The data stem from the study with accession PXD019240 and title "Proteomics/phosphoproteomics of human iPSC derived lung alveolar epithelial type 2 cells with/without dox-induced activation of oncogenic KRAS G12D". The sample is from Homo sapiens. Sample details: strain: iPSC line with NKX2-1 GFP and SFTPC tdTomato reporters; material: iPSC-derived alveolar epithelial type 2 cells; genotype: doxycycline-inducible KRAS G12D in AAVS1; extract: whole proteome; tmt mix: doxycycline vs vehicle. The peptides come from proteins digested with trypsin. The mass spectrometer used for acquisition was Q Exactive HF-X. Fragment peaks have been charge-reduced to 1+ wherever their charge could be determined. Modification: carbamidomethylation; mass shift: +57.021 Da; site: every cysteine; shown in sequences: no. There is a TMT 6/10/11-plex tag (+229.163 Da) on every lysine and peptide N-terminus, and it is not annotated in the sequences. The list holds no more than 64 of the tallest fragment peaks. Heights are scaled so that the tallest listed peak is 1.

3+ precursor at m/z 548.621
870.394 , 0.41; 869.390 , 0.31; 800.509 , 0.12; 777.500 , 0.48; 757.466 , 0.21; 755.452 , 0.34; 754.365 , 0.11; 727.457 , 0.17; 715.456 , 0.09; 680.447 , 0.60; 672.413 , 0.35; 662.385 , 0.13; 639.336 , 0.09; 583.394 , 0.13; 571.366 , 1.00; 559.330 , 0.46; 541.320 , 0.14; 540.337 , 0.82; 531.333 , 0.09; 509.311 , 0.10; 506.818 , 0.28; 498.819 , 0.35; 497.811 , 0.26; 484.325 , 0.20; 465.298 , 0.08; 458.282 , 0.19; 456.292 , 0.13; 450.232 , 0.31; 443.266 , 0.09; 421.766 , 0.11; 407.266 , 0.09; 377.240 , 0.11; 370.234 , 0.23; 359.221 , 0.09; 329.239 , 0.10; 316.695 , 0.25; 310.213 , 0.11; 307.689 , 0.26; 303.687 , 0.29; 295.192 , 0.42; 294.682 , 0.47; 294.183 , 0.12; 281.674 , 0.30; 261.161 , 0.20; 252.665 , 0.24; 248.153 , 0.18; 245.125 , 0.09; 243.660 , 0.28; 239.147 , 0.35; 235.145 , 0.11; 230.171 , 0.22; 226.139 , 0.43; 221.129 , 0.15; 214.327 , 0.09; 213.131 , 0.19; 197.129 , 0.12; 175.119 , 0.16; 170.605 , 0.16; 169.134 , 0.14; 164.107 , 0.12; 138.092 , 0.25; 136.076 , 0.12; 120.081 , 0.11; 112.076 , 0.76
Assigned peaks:
175.119	y1 +R
450.232	y4 +STS
662.385	y6 +LV
377.240	b1 +F
639.336	b3 +FD
754.365	b4 +D
869.390	b5 +D
245.125	y2-NH3
120.081	Imm-F
230.171	tag ion
Best match: FFDDDLLVSTSR
Posterior probability: 90%
Alternative assignments: -
PTMs: only the fixed ones; Calculated monoisotopic mass: 1642.8405 Da; Explained intensity: 11%; Bond coverage: 7 of 11; Protein: Retinal rod rhodopsin-sensitive cGMP 3',5'-cyclic phosphodiesterase subunit delta (PDE6D, O43924); Residues: 133-144; Measured neutral mass: 1642.841 Da; Stretches of unproven order: F2-D3, L7-V8, S9-S11